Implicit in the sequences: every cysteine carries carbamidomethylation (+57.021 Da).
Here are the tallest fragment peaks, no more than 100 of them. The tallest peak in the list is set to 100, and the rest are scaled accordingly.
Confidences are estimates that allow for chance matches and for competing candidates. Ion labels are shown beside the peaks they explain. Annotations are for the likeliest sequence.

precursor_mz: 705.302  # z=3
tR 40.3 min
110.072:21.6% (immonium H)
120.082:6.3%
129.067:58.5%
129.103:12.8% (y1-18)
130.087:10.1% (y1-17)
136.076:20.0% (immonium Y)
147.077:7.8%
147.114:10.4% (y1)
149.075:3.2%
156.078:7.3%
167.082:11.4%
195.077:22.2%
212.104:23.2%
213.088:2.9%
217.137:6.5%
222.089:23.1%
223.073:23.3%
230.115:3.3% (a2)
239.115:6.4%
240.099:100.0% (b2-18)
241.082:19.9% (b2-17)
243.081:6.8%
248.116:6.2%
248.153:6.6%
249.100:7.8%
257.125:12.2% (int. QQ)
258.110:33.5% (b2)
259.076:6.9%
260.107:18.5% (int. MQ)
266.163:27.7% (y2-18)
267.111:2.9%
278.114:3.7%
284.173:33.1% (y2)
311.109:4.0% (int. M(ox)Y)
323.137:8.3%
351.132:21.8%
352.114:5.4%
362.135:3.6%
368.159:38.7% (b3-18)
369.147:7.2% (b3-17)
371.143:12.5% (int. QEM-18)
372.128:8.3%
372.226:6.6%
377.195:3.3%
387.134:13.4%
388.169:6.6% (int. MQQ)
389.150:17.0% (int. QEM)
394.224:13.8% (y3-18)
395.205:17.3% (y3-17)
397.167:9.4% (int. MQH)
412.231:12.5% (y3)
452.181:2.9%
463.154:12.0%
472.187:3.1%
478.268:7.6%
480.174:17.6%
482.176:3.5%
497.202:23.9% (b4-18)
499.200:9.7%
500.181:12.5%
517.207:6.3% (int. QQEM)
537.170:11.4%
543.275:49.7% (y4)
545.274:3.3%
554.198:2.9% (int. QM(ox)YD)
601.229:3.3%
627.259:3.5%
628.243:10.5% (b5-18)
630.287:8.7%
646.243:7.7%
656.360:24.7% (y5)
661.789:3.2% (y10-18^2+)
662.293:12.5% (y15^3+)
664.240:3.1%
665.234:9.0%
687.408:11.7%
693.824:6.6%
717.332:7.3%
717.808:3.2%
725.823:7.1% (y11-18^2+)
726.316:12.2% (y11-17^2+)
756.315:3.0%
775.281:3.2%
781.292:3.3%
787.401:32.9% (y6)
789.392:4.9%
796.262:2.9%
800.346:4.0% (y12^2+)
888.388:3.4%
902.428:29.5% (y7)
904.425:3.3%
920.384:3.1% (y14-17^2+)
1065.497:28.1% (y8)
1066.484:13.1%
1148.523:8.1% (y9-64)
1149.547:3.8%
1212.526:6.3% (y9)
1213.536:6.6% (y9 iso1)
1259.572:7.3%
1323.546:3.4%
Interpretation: EQQEMQQM(ox)YDMIMQHK
Reliability: firm, 99%
Formula: C86H136N24O30S4
Matched intensity: 59%
Backbone bonds with an ion: 12 of 15
Source protein: SURP and G-patch domain-containing protein 1 (SUGP1, Q8IWZ8)
Measured neutral mass: 2112.884 Da

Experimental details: Material from Homo sapiens was analysed. Proteolytic enzyme: trypsin. Fragmentation was done with HCD.